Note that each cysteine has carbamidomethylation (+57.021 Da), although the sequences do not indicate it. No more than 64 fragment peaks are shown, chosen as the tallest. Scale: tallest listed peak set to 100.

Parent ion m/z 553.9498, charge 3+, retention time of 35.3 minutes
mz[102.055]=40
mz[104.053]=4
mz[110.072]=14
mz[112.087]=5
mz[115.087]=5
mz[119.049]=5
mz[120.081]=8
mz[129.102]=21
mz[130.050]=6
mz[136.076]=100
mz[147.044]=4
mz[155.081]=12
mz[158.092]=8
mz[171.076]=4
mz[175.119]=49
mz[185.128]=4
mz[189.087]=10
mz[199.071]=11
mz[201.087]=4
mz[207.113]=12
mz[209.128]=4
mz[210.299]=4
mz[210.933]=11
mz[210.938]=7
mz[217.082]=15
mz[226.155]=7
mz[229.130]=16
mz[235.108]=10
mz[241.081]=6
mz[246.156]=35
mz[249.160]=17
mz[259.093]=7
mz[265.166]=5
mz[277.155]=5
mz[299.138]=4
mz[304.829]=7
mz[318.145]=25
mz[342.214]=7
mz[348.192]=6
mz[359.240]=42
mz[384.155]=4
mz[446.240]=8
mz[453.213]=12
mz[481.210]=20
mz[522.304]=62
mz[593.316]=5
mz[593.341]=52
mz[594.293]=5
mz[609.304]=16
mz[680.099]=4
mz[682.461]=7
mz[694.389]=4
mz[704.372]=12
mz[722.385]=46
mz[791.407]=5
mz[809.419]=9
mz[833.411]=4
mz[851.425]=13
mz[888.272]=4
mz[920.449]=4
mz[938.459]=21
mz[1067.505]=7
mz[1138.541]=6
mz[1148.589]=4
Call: KPGYYLSEEAYIAR (0.99)
Formula: C77H114N18O23
Monoisotopic mass: 1658.8304 Da
Error: -1.7 ppm
Intensity explained: 84%
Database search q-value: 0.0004
Protein match: Deoxyguanosinetriphosphate triphosphohydrolase (dgt, Q8X8Y9)
Protein positions: 232-245
Order not shown by the fragments: K1-P2, G3-Y4
Peaks accounted for:
- y1, 175.119
- y2, 246.156
- y3, 359.240
- y4, 522.304
- y5, 593.341
- y7, 851.425
- b2, 226.155
- b4, 446.240
- b5, 609.304
- b6, 722.385
- b7, 809.419
- b8, 938.459
- b9, 1067.505
- b10, 1138.541
- y1-NH3, 158.092
- y2-NH3, 229.130
- y3-NH3, 342.214
- y7-H2O, 833.411
- b2-NH3, 209.128
- b3-H2O, 265.166
- b6-H2O, 704.372
- b7-H2O, 791.407
- b8-H2O, 920.449
- a6, 694.389
- internal PG, 155.081
- internal IA, 185.128
- internal SE-CO, 189.087
- internal SE-H2O, 199.071
- internal EA, 201.087
- internal AY-CO, 207.113
- internal SE, 217.082
- internal AY, 235.108
- internal EE-H2O, 241.081
- internal YL-CO, 249.160
- internal EE, 259.093
- internal YL, 277.155
- internal PGY, 318.145
- internal AYI, 348.192
- internal GYY, 384.155
- internal PGYY, 481.210
- internal PGYYL, 594.293
- imm E, 102.055
- imm R-NH3, 112.087
- imm Y, 136.076

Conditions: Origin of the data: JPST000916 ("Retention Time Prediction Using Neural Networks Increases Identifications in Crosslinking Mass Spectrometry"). The sample is from Escherichia coli. Proteins were proteolysed with trypsin. Instrument | Q Exactive.